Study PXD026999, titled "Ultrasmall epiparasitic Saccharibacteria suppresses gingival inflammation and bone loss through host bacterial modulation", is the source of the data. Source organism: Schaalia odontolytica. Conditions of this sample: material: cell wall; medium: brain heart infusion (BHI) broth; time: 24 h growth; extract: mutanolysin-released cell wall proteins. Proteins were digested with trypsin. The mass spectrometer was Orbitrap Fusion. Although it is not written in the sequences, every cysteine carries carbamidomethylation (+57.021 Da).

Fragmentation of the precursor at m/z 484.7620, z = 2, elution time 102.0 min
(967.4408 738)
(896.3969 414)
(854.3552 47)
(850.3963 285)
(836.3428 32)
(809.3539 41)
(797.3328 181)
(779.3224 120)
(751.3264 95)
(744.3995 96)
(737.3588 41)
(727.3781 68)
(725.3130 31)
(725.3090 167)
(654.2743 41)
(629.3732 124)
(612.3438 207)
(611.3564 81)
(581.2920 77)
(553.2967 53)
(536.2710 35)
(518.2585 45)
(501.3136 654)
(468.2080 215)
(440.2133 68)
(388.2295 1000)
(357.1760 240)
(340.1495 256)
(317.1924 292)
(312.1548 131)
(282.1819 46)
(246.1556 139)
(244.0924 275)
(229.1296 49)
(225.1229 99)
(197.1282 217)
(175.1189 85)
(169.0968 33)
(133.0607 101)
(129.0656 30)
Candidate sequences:
1) [Gln->pyro-Glu]-QIDQIAAAR	near certain
Precursor mass error: +0.8 ppm | Measured neutral mass: 967.509 Da | Order not fixed by the main ion series: Q1-I2
Identified fragments:
(967.4408 738) = n/a
(896.3969 414) = n/a
(854.3552 47) = n/a
(850.3963 285) = n/a
(836.3428 32) = n/a
(809.3539 41) = n/a
(797.3328 181) = n/a
(779.3224 120) = n/a
(751.3264 95) = n/a
(744.3995 96) = y7
(737.3588 41) = n/a
(727.3781 68) = y7-NH3
(725.3130 31) = n/a
(725.3090 167) = n/a
(654.2743 41) = n/a
(629.3732 124) = y6
(612.3438 207) = y6-NH3
(611.3564 81) = n/a
(581.2920 77) = b5
(553.2967 53) = a5
(536.2710 35) = n/a
(518.2585 45) = n/a
(501.3136 654) = y5
(468.2080 215) = b4
(440.2133 68) = a4
(388.2295 1000) = y4
(357.1760 240) = internal IDQ
(340.1495 256) = b3
(317.1924 292) = y3
(312.1548 131) = a3
(282.1819 46) = n/a
(246.1556 139) = y2
(244.0924 275) = internal DQ
(229.1296 49) = y2-NH3
(225.1229 99) = b2
(197.1282 217) = a2
(175.1189 85) = y1
(169.0968 33) = n/a
(133.0607 101) = n/a
(129.0656 30) = n/a